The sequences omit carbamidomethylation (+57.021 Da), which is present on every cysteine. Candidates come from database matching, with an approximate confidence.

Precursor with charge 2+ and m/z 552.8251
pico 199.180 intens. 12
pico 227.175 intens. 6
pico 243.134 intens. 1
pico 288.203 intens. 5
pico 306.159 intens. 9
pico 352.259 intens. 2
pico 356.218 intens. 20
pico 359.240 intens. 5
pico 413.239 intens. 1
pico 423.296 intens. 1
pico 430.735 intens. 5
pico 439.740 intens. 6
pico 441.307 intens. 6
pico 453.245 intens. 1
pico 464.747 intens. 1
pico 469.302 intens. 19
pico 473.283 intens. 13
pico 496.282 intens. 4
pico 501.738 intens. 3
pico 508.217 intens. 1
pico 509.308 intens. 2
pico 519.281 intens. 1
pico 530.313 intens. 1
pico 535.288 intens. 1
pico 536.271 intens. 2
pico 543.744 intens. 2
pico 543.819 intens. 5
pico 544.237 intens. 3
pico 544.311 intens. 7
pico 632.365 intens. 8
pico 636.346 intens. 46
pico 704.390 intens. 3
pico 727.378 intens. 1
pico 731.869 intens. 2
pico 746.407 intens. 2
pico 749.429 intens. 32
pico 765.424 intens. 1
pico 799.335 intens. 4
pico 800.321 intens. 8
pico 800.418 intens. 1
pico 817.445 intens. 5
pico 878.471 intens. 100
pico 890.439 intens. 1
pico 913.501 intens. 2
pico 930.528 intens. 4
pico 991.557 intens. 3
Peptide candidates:
  ILEIYNALR (0.99)
Molecular formula: C51H85N13O14 | Theoretical neutral mass: 1103.6339 Da | Error: +1.6 ppm | Matched intensity: 86% | Backbone bonds with an ion: 8 of 8 | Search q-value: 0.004 | Measured neutral mass: 1103.636 Da | Order taken from the database: none
Annotated peaks:
pico 199.180 intens. 12 a2+
pico 227.175 intens. 6 b2+
pico 243.134 intens. 1 int. LE
pico 288.203 intens. 5 y2+
pico 306.159 intens. 9 ?
pico 352.259 intens. 2 ?
pico 356.218 intens. 20 b3+
pico 359.240 intens. 5 y3+
pico 413.239 intens. 1 ?
pico 423.296 intens. 1 ?
pico 430.735 intens. 5 y7-H2O++
pico 439.740 intens. 6 y7++
pico 441.307 intens. 6 a4+
pico 453.245 intens. 1 ?
pico 464.747 intens. 1 ?
pico 469.302 intens. 19 b4+
pico 473.283 intens. 13 y4+
pico 496.282 intens. 4 y8++
pico 501.738 intens. 3 ?
pico 508.217 intens. 1 ?
pico 509.308 intens. 2 ?
pico 519.281 intens. 1 int. LEIY
pico 530.313 intens. 1 ?
pico 535.288 intens. 1 ?
pico 536.271 intens. 2 ?
pico 543.744 intens. 2 ?
pico 543.819 intens. 5 precursor-H2O++
pico 544.237 intens. 3 ?
pico 544.311 intens. 7 precursor-NH3++
pico 632.365 intens. 8 b5+
pico 636.346 intens. 46 y5+
pico 704.390 intens. 3 ?
pico 727.378 intens. 1 ?
pico 731.869 intens. 2 ?
pico 746.407 intens. 2 b6+
pico 749.429 intens. 32 y6+
pico 765.424 intens. 1 ?
pico 799.335 intens. 4 ?
pico 800.321 intens. 8 ?
pico 800.418 intens. 1 b7-NH3+
pico 817.445 intens. 5 b7+
pico 878.471 intens. 100 y7+
pico 890.439 intens. 1 ?
pico 913.501 intens. 2 b8-NH3+
pico 930.528 intens. 4 b8+
pico 991.557 intens. 3 y8+

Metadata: Taxon: Salmonella enterica subsp. enterica serovar Typhimurium str. LT2. Microcompartments cross-linked with DSSO (1 h, room temperature), quenched with DTT, S-Trap trypsin digestion; Orbitrap Fusion Lumos with ETD, MS2 or MS2-MS3 acquisition for cross-link identification. Recorded for this sample: strain: LT2; treatment: DSSO cross-linker. The proteins underwent trypsin digestion. The measurements used Orbitrap Fusion Lumos as the mass spectrometer and CID for fragmentation.